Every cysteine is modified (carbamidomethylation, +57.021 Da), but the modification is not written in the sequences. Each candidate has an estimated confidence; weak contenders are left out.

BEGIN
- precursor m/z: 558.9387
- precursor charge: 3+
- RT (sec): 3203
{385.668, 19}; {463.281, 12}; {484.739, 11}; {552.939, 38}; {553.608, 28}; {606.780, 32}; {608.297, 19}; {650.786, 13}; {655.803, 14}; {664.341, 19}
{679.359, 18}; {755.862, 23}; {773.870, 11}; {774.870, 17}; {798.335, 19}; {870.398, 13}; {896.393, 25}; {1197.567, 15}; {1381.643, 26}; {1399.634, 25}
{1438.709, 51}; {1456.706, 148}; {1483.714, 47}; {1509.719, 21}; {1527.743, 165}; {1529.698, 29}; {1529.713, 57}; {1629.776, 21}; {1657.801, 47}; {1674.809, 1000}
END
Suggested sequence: FAELLGEVVTDSTKK, carrying a calcium ion in place of two protons (+37.947 Da) at an undetermined site
Chance of being right: 40%
Other possibilities: none in contention
Observed mass: 1673.794 Da
Labelled peaks:
parent 1674.809
y14 1527.743
y13 1456.706
y13-H2O 1438.709
parent-H2O^3 552.939
b14-H2O^2 755.862
y14-H2O 1509.719
b7 798.335
y12^2 664.341
y6 679.359
y11-NH3 1197.567
y4 463.281

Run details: Protease: trypsin.